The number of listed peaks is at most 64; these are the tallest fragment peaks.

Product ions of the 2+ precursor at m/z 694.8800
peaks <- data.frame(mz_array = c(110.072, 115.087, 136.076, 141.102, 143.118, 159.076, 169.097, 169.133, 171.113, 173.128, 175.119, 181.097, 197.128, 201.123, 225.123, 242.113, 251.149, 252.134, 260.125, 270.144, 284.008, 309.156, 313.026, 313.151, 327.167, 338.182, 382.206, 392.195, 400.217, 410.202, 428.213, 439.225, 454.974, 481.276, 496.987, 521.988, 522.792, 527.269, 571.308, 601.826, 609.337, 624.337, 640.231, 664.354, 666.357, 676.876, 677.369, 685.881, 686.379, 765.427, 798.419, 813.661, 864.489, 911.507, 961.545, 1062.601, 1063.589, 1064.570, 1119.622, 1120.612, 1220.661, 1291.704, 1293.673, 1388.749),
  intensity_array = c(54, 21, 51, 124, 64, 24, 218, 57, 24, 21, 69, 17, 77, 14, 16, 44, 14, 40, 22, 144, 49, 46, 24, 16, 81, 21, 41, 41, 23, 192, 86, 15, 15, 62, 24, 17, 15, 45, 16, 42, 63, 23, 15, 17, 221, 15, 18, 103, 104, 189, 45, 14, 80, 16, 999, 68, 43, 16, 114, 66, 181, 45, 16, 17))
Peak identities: y1 = 175.119, y2 = 338.182, y3 = 439.225, y5 = 609.337, y6 = 666.357, y7 = 765.427, y8 = 864.489, y9 = 961.545, y9(2+) = 481.276, y10 = 1062.601, y11 = 1119.622, y12 = 1220.661, y13 = 1291.704, b2 = 169.097, b3 = 270.144, b4 = 327.167, b5 = 428.213, b7 = 624.337, y10-H2O(2+) = 522.792, y12-H2O(2+) = 601.826, b3-H2O = 252.134, b4-H2O = 309.156, b5-H2O = 410.202, a2 = 141.102, a5 = 400.217, precursor-H2O(2+) = 685.881, precursor = 1388.749, internal GL-CO = 143.118, internal TG = 159.076, internal PV-CO = 169.133, internal GL = 171.113, internal PV = 197.128, internal TGT-H2O = 242.113, internal TGT = 260.125, Y immonium = 136.076, precursor-H2O(2+) isotope = 686.379
Match: PATGTPVVGGLTYR
Match confidence: confident, 99%
Modified residues: none
Chemical formula: C62H101N17O19

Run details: In terms of species, the sample is from Homo sapiens. These are HCD spectra.